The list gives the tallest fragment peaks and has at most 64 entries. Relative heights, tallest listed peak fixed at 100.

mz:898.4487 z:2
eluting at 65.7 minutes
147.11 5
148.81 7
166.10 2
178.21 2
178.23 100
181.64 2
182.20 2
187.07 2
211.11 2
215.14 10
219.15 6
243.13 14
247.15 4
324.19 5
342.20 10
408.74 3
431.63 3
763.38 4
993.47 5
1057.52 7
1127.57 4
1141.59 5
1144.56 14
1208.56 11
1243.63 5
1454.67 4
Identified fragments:
243.13 b2
1144.56 y12-CH4SO
1208.56 y12
342.20 b3
215.14 a2
1057.52 y11-CH4SO
324.19 b3-H2O
993.47 y9
147.11 y1
1243.63 y13-CH4SO
763.38 y7
Peptide call: EIVFVSGATEANNM(ox)AVK, probability 0.90
Modifications: oxidation on M14
Chemical formula: C77H126N20O27S
Calculated mass: 1794.8822 Da
Bond coverage: 6 of 16
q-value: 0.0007
Precursor neutral mass: 1794.883 Da
Order taken from the database: E1-I2, F4-V5, S6-A8, T9-E10, A11-V16

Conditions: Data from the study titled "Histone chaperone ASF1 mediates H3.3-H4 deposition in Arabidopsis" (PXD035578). The sample was sourced from Arabidopsis thaliana. Sample conditions: strain: Col-0; method: IP-MS, 140 min gradient, Orbitrap. Proteins were digested with trypsin. Precursor fragmentation: HCD.